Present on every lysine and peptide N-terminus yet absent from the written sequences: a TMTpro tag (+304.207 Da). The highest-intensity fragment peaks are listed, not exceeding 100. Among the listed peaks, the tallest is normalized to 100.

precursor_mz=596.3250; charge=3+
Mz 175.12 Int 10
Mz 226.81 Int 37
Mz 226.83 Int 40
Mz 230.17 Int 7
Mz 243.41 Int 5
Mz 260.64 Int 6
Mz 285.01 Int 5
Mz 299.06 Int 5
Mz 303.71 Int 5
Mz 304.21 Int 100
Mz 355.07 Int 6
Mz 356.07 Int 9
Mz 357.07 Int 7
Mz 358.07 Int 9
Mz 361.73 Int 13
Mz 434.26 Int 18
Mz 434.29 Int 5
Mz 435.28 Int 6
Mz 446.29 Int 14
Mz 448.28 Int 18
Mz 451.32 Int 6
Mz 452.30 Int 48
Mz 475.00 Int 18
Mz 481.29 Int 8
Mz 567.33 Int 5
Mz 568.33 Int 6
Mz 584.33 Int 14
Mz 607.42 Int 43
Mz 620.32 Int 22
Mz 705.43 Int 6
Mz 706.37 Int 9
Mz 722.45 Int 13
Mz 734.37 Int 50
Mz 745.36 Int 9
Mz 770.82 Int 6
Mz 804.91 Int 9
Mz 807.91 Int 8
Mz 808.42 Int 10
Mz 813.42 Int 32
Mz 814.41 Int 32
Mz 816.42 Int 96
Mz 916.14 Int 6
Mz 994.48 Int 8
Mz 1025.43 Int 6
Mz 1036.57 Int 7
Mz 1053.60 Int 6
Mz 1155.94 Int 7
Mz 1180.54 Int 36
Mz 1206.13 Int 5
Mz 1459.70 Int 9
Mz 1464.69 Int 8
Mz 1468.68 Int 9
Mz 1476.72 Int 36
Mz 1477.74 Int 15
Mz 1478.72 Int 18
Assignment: EGENPYAN(deam)KR (secure)
Molecular formula: C65[13C]14H125N17[15N]4O25 | Calculated monoisotopic mass: 1785.9507 Da | Matched intensity: 37% | Cleavages seen: 7 of 9 | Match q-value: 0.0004
Assignments: 304.21 [y2++], 734.37 [b4+], 607.42 [y2+], 1180.54 [b8+], 620.32 [b3+], 434.26 [b1+], 584.33 [y7++], 722.45 [y3+], 361.73 [y3++], 175.12 [y1+], 706.37 [a4+], 994.48 [b6+], 1036.57 [y6-NH3+], 705.43 [y3-NH3+], 1053.60 [y6+]

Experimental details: Digestion of the proteins employed trypsin. Acquisition instrument: Orbitrap Fusion Lumos.